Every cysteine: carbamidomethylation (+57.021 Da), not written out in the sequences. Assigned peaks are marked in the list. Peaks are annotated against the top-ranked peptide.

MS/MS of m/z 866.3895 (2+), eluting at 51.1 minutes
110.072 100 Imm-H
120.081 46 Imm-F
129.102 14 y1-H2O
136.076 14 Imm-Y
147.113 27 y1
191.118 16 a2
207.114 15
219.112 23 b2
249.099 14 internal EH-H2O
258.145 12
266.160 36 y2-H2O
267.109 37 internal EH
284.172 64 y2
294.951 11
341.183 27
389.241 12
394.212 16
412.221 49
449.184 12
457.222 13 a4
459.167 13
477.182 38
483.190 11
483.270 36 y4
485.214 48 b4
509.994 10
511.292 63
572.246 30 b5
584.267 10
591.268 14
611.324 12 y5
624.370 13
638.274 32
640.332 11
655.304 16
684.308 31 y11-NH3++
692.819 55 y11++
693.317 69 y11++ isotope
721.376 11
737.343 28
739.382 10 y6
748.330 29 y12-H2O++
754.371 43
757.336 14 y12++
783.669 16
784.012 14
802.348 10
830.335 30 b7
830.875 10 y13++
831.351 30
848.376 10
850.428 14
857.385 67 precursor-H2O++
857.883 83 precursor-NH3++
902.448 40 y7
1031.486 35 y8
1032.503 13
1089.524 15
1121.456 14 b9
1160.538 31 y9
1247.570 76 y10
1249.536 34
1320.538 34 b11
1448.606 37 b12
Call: AFEHSEEYQQAQHK, almost certain, 99%
Mods: none; Chemical formula: C75H106N22O26; Calculated mass: 1730.7649 Da; Cleavages seen: 13 of 13; Protein: Ribosome quality control complex subunit TCF25 (TCF25, Q9BQ70); Position in protein: 249-262

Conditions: organism=Homo sapiens. Fragmentation = HCD.